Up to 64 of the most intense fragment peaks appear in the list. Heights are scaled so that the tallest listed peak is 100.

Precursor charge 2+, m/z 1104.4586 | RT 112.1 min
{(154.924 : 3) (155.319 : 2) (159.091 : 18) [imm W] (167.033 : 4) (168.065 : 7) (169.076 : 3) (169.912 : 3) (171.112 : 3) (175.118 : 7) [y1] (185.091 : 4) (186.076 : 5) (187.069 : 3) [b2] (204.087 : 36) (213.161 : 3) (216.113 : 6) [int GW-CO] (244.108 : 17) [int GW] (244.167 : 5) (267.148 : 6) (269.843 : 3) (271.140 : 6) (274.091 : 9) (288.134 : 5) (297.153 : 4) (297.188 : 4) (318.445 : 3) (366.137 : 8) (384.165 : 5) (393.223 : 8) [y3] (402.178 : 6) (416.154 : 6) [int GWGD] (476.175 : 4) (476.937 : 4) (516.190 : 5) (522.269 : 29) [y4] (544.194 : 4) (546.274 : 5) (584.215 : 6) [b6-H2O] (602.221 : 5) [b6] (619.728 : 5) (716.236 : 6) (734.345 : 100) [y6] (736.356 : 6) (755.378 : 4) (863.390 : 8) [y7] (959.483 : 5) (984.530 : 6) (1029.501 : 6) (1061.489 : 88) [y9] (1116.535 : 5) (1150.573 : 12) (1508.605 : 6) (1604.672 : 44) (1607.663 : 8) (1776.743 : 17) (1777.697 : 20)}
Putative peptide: GEGWGDPCELCPTEPDEAFR
How sure: 90%
Modifications: none
Monoisotopic mass: 2206.8936 Da
Intensity explained: 49%
Bond coverage: 8 of 19
From protein: Fibrillin-1 (FBN1, P35555)
Protein positions: 2089-2108
Protein's organism: Homo sapiens
Observed mass: 2206.903 Da
Stretches of unproven order: G1-E2, G3-D6, P7-C11, P12-T13, P15-D16, A18-F19

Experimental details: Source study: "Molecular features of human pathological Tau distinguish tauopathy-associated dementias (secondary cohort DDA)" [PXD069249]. Sample organism: Homo sapiens. Conditions of this sample: material: brain tissue, Brodmann area 39; extract: sarkosyl-insoluble fraction; clinical group: progressive supranuclear palsy. Digestion: trypsin. MS2 spectra: HCD, acquired on Q Exactive HF.